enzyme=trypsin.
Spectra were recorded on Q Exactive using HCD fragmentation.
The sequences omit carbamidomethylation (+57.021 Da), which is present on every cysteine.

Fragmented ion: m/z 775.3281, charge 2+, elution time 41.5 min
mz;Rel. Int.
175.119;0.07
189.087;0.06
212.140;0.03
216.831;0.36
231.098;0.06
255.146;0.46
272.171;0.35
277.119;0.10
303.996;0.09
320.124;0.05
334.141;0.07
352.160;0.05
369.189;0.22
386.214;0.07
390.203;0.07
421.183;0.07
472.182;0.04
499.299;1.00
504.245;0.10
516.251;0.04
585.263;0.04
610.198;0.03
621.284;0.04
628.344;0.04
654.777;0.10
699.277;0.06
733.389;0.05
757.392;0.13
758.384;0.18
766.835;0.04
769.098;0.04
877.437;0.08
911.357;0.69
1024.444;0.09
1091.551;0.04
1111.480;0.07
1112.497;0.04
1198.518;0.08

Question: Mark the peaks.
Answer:
421.18 → y3
699.28 → y5
911.36 → y7
1024.44 → y8
1111.48 → y9
1198.52 → y10
189.09 → b2
334.14 → b3-H2O
621.28 → b6-H2O

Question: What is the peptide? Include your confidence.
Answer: STYSSLPDDYNCK, 99%